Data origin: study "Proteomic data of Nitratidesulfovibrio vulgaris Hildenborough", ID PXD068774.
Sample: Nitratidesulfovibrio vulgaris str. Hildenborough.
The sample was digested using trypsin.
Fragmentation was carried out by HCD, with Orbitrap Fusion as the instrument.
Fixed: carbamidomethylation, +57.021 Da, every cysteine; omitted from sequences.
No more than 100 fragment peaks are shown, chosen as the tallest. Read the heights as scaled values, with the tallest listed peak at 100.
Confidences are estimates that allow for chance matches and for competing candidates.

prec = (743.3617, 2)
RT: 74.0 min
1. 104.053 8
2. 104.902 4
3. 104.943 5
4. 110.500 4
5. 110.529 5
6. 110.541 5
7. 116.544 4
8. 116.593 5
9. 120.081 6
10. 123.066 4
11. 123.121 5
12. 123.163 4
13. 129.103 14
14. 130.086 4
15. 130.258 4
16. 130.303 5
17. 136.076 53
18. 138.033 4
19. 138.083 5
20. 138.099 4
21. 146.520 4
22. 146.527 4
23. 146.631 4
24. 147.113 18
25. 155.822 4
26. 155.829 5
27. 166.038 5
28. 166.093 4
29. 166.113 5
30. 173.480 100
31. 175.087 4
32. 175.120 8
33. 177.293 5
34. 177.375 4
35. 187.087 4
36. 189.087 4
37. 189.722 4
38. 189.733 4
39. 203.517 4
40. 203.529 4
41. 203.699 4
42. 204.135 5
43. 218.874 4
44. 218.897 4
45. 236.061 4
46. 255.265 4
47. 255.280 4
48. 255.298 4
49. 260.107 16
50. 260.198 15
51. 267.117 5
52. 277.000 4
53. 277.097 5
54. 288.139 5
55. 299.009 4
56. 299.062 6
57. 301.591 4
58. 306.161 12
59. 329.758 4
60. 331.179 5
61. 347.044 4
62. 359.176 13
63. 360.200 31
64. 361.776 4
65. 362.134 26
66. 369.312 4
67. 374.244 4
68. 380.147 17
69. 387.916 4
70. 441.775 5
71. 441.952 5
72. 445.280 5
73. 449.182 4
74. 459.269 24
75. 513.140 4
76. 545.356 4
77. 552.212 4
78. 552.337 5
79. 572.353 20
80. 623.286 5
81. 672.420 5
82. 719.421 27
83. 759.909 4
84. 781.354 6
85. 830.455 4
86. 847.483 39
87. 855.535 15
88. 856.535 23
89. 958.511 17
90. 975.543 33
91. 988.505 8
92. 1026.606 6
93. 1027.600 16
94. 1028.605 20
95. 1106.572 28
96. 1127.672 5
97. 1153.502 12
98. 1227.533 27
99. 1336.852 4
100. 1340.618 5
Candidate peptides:
1) DTYMQQFLVGQR, probability 0.99
Mods: none; Bonds covered: 8 of 11; Protein: Type I secretion outer membrane protein, TolC family (DVU_1013, Q72DB6)
Peak labels: 104.053 -> Imm-M | 120.081 -> Imm-F | 136.076 -> Imm-Y | 175.120 -> y1 | 189.087 -> a2 | 360.200 -> y3 | 362.134 -> b3-H2O | 380.147 -> b3 | 459.269 -> y4 | 572.353 -> y5 | 719.421 -> y6 | 830.455 -> y7-NH3 | 847.483 -> y7 | 958.511 -> y8-NH3 | 975.543 -> y8 | 1106.572 -> y9
Probable second peptide in the scan: VGMAVGNPTLVAGLGK (2+), giving 147.113 -> y1 | 204.135 -> y2 | 288.139 -> b3 | 359.176 -> b4 | 374.244 -> y4 | 445.280 -> y5 | 855.535 -> y9